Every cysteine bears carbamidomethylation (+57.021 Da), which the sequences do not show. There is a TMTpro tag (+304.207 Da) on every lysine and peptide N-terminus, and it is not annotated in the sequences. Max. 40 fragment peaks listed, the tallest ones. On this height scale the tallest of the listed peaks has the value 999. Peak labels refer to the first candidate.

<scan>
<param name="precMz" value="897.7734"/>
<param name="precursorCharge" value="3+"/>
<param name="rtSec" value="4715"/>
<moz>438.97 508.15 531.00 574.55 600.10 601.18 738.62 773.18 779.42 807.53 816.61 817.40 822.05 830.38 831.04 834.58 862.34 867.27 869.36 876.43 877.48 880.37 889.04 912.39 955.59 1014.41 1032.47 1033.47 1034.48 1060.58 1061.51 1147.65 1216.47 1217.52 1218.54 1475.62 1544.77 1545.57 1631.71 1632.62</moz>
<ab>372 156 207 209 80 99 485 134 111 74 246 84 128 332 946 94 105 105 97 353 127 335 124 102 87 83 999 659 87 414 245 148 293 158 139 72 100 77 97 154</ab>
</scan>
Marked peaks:
y2 +GK	508.15
y5 +PSS	779.42
y6 +P	876.43
y6²⁺	438.97
y8 +PS	1060.58
y8²⁺	531.00
y9 +S	1147.65
y9²⁺	574.55
y12 +PCA	1475.62
y12²⁺	738.62
y14²⁺ +PS	830.38
y15²⁺ +Y	912.39
y16²⁺ +S	955.59
b6	869.36
b7 +Y	1032.47
b9 +PS	1216.47
b13	1631.71
b13²⁺	816.61
b7-H2O	1014.41
b13-H2O²⁺	807.53
b12 or y13-H2O	1544.77
y6+i	877.48
b7+i	1033.47
y8+i	1061.51
b9+i	1217.52
Plausible peptides:
1. STDSSSYPSPCASPSPPSSGK	99%
Monoisotopic mass: 2690.2991 Da
Explained intensity: 70%
Bond coverage: 9 of 20
From protein: 3'-5' RNA helicase YTHDC2 (YTHDC2, Q9H6S0)
Order not fixed by the main ion series: S1-S5, P8-S9, P10-A12, P14-S15, P17-S19, G20-K21

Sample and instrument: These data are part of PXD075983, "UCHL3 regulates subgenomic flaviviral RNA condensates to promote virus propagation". The specimen is from Homo sapiens. The sample: strain: HEK293; material: streptavidin pulldown of cell lysate; extract: biotinylated proteins (BASU proximity labelling, streptavidin enrichment); mixed conditions: ZIKV sfRNA-BoxB or control RNA motif, Zika virus or mock infection. Proteins were digested with trypsin. Acquired on Q Exactive HF with CID. Fragments were measured at unit resolution, so match them within 0.5 m/z.